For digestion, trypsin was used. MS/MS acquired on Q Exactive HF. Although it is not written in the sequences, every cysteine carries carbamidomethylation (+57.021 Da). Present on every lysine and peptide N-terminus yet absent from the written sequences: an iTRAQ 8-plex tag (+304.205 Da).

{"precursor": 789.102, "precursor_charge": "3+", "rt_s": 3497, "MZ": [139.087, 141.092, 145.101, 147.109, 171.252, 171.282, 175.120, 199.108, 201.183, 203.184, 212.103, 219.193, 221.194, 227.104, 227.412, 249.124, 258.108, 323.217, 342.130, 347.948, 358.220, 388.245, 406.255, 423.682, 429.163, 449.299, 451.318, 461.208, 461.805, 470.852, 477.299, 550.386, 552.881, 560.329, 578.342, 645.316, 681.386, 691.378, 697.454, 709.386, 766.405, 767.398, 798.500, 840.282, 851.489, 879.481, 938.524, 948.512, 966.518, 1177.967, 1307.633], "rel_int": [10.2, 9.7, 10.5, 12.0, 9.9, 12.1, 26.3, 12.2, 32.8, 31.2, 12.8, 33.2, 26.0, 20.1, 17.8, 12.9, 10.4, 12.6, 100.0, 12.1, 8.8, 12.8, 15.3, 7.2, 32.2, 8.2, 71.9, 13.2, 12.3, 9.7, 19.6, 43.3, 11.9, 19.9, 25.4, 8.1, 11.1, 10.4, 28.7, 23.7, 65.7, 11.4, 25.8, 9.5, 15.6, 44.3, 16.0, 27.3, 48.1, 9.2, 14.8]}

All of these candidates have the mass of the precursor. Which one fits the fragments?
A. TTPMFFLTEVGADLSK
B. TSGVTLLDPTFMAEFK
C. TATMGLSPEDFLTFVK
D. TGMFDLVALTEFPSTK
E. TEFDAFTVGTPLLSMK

Answer: C

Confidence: confident, 99%
Explained peaks: PE-CO internal = 199.108, PE internal = 227.104, TF internal = 249.124, PED internal = 342.130, b1 = 406.255, SPED internal = 429.163, a2 = 449.299, y1 = 451.318, b2 = 477.299, y2 = 550.386, b3-H2O = 560.329, b3 = 578.342, a4 = 681.386, b4-H2O = 691.378, y3 = 697.454, b4 = 709.386, b5 = 766.405, y4 = 798.500, a6 = 851.489, b6 = 879.481, a7 = 938.524, b7-H2O = 948.512, b7 = 966.518, b10 = 1307.633